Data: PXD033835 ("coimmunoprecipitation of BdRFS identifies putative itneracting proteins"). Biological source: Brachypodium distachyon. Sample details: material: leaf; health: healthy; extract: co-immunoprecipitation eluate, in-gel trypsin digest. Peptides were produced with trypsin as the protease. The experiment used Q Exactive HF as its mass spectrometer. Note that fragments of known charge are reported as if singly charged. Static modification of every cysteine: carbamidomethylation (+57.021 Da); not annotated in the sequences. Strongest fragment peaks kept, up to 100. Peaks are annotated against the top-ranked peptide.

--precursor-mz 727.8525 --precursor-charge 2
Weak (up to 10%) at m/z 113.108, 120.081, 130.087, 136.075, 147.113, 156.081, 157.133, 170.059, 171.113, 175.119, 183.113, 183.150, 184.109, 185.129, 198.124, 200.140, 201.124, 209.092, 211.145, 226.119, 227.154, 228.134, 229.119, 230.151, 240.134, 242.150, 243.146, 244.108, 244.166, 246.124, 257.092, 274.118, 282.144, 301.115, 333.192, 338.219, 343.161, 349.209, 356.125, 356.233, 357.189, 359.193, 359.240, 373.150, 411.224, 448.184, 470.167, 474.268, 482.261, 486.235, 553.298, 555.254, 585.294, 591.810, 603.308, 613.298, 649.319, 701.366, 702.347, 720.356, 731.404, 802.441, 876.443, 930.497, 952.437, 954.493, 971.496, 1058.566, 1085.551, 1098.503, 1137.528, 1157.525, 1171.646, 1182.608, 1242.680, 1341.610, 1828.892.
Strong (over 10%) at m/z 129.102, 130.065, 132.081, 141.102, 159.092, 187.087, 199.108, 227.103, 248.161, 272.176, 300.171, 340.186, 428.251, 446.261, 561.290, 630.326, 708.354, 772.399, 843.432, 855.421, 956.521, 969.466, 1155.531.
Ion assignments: 147.113 = y1 +K; 248.161 = y2 +T; 349.209 = y3 +T; 446.261 = y4 +P; 561.290 = y5 +D; 708.354 = y6 +F; 855.421 = y7 +F; 969.466 = y8 +N; 1098.503 = y9 +E; 1155.531 = y10 +G; 1341.610 = y11 +W; 300.171 = b2 +LW; 357.189 = b3 +G; 486.235 = b4 +E; 129.102 = y1-18; 130.087 = y1-17; 230.151 = y2-18; 428.251 = y4-18; 952.437 = y8-17; 1137.528 = y10-18; 272.176 = a2; 171.113 = PT-28 internal; 199.108 = PT internal; 244.108 = WG internal; 301.115 = GEN internal; 373.150 = WGE internal; 448.184 = GENF internal; 120.081 = immonium F; 159.092 = immonium W
Likeliest peptide: LWGENFFDPTTK
Estimated probability: 99%
Alternative assignments: -
Modified residues: none | Molecular formula: C69H95N15O20 | Calculated monoisotopic mass: 1453.6878 Da | Cleavages seen: 11 of 11 | Residues the ladder does not order: none